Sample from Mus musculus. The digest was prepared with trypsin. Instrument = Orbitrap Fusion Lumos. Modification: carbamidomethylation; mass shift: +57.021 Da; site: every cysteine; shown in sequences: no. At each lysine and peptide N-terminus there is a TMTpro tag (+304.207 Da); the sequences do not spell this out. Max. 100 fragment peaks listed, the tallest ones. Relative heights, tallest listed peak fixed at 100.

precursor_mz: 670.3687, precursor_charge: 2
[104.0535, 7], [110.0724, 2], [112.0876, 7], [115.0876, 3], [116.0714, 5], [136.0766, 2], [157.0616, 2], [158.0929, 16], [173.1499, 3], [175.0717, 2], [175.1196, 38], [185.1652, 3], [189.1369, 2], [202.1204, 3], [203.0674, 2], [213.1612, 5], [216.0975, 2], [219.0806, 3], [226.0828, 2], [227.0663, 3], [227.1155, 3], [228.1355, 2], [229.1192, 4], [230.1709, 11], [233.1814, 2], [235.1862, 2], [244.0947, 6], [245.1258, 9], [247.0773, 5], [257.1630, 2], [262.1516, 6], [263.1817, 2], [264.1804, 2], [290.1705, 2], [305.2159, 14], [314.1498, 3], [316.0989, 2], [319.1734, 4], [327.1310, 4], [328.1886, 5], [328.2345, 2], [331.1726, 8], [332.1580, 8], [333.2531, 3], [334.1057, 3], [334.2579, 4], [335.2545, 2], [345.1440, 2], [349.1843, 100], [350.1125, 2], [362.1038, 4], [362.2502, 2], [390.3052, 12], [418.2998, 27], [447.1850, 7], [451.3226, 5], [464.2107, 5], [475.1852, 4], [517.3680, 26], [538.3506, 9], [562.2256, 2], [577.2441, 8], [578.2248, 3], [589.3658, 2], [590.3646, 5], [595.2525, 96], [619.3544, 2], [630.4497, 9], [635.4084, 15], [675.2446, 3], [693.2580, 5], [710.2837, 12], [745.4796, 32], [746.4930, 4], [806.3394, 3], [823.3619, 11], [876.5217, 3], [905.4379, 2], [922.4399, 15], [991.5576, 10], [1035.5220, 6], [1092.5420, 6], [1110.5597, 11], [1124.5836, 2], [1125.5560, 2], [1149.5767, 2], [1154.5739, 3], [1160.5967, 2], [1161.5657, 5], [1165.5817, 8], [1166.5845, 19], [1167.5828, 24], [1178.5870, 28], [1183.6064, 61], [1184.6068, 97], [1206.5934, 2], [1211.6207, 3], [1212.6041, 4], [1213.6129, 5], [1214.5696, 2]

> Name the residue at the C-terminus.
Arginine, symbol R.

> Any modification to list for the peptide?
Negative.

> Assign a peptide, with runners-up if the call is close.
LVLDMDSSR (0.99)

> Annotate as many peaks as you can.
- 104.0535: imm. M
- 112.0876: imm. R-NH3
- 157.0616: int. SS-H2O
- 158.0929: y1-NH3
- 175.0717: int. SS
- 175.1196: y1
- 185.1652: int. VL-CO
- 203.0674: int. DS
- 213.1612: int. VL
- 219.0806: int. DM-CO
- 229.1192: int. LD
- 245.1258: y2-NH3
- 247.0773: int. DM
- 262.1516: y2
- 305.2159: cleaved tag
- 316.0989: int. MDS-H2O
- 328.1886: int. VLD
- 331.1726: y3-H2O
- 332.1580: y3-NH3
- 334.1057: int. MDS
- 349.1843: y3
- 362.1038: int. DMD
- 390.3052: a1
- 418.2998: b1
- 447.1850: y4-NH3
- 464.2107: y4
- 475.1852: int. LDMD
- 517.3680: b2
- 577.2441: y5-H2O
- 578.2248: y5-NH3
- 595.2525: y5
- 630.4497: b3
- 693.2580: y6-NH3
- 710.2837: y6
- 745.4796: b4
- 806.3394: y7-NH3
- 823.3619: y7
- 876.5217: b5
- 922.4399: y8
- 991.5576: b6

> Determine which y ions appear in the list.
y1, y2, y3, y4, y5, y6, y7 and y8.